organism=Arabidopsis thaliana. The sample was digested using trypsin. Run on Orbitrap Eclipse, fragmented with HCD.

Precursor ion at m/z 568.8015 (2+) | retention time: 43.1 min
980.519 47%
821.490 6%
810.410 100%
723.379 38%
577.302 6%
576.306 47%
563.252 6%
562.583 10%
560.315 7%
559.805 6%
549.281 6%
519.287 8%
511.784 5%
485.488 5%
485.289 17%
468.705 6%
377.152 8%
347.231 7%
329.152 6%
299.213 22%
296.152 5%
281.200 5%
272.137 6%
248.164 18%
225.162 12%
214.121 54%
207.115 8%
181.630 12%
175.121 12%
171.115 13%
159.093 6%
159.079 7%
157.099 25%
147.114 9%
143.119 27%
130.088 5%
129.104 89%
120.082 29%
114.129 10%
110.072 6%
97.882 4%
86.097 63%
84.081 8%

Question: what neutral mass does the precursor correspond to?
Result 1135.588 Da; calc: (m/z − 1.00728) × 2.

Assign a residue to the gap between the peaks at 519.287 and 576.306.
A gap of 57.019 fits glycine (G), residue mass 57.021.

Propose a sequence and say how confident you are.
GVGLSFGGDVTK
Match probability: 99%

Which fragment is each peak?
| m/z | ion |
|---|---|
| 147.114 | y1 |
| 248.164 | y2 |
| 347.231 | y3 |
| 519.287 | y5 |
| 576.306 | y6 |
| 723.379 | y7 |
| 810.410 | y8 |
| 980.519 | y10 |
| 157.099 | b2 |
| 214.121 | b3 |
| 130.088 | y1-NH3 |
| 129.104 | a2 |
| 559.805 | prec-H2O²⁺ |
| 143.119 | internal-GL-CO |
| 171.115 | internal-GL |
| 329.152 | internal-GGDV |
| 377.152 | internal-FGGD |
| 84.081 | imm K-NH3 |
| 86.097 | imm L/I |
| 120.082 | imm F |